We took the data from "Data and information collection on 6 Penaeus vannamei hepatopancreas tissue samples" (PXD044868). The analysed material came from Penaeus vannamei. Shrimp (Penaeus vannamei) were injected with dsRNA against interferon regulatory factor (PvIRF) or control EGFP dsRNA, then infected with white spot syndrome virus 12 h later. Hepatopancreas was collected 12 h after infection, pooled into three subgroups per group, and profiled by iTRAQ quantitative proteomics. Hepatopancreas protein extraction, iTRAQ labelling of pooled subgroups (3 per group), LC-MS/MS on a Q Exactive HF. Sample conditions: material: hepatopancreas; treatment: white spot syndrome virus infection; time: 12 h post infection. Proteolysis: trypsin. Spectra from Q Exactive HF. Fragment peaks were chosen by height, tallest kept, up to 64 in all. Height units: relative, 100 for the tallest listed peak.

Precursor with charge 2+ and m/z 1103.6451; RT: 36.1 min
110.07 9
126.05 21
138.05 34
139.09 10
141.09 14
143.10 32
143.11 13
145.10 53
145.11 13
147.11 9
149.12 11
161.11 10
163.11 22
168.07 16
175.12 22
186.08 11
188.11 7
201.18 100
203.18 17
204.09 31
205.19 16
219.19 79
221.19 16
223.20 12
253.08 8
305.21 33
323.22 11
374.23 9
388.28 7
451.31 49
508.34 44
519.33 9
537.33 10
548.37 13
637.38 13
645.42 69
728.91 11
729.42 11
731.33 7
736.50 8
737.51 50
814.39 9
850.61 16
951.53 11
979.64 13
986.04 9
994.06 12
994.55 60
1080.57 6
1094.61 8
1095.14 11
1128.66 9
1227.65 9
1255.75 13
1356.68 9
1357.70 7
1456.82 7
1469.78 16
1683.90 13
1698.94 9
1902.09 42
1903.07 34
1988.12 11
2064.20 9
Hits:
1. [iTRAQ8plex]-K[iTRAQ8plex]IEFESNLEGK[iTRAQ8plex]: 99%
Theoretical neutral mass: 2205.2773 Da
Error: -0.8 ppm
Share of listed intensity explained: 25%
Bonds covered: 9 of 10
Protein: Laminin subunit alpha (C7M84_002668, A0A423TQC0)
Protein positions: 1027-1037
Organism: Penaeus vannamei
Precursor neutral mass: 2205.276 Da
Peak annotations: 451.31 -> y1, 508.34 -> y2, 637.38 -> y3, 951.53 -> y6, 1080.57 -> y7, 1227.65 -> y8, 1356.68 -> y9, 1469.78 -> y10, 737.51 -> b1, 850.61 -> b2, 979.64 -> b3, 1255.75 -> b5, 1456.82 -> b7, 728.91 -> b7++, 1698.94 -> b9, 1095.14 -> p-NH3++, 305.21 -> intact tag